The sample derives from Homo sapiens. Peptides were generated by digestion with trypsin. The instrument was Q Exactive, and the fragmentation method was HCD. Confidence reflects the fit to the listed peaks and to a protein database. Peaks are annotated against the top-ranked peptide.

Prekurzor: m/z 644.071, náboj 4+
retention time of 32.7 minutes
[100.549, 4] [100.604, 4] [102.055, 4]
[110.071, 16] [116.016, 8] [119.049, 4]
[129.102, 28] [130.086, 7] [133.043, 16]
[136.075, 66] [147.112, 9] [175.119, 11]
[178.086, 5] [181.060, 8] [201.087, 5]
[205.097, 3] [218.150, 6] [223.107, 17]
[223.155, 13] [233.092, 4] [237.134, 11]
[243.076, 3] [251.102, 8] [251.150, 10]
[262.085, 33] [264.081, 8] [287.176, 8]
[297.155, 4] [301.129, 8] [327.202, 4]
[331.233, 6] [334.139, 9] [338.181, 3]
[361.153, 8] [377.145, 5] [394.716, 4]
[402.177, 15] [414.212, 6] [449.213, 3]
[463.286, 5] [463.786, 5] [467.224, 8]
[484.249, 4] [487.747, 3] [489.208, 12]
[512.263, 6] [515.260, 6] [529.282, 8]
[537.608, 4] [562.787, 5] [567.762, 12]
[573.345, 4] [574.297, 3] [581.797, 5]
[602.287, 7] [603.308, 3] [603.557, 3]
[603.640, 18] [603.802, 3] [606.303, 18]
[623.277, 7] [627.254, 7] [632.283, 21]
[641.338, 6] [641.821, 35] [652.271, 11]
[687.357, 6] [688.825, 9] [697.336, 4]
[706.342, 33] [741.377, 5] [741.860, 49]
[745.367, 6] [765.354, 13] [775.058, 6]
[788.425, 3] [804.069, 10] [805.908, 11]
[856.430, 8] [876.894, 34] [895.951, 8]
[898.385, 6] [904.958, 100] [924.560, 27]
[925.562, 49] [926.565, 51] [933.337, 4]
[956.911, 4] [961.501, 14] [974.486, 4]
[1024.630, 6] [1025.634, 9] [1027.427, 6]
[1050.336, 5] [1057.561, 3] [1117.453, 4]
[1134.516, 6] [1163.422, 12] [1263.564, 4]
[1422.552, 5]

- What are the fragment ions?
  102.06 = Imm-E, 110.07 = Imm-H, 136.08 = Imm-Y, 175.12 = y1+, 201.09 = internal-AE, 223.11 = a2+, 223.16 = internal-HI-CO, 233.09 = b2-H2O+, 251.10 = b2+, 251.15 = internal-HI, 287.18 = y4++, 301.13 = internal-YH, 327.20 = internal-PTK, 334.14 = b3-H2O+, 402.18 = internal-TYH, 414.21 = internal-YHI, 489.21 = internal-STYH, 512.26 = y8++, 515.26 = internal-TYHI, 537.61 = y14+++, 562.79 = y9++, 573.35 = y4+, 581.80 = b10++, 603.31 = y21++++, 603.56 = y21++++ isotope, 603.64 = y16+++, 603.80 = y21++++ 2nd isotope, 606.30 = y10++, 641.34 = y17+++, 641.82 = y11++, 652.27 = b5+, 697.34 = y12-H2O++, 706.34 = y12++, 741.38 = y19+++, 741.86 = y13++, 765.35 = b6+, 775.06 = y20+++, 804.07 = y21+++, 805.91 = y14++, 856.43 = y15++, 895.95 = y16-H2O++, 904.96 = y16++, 961.50 = y17++

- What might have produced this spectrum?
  {"YSTYHIPTKAEASTSYAELRER": "near certain, 99%"}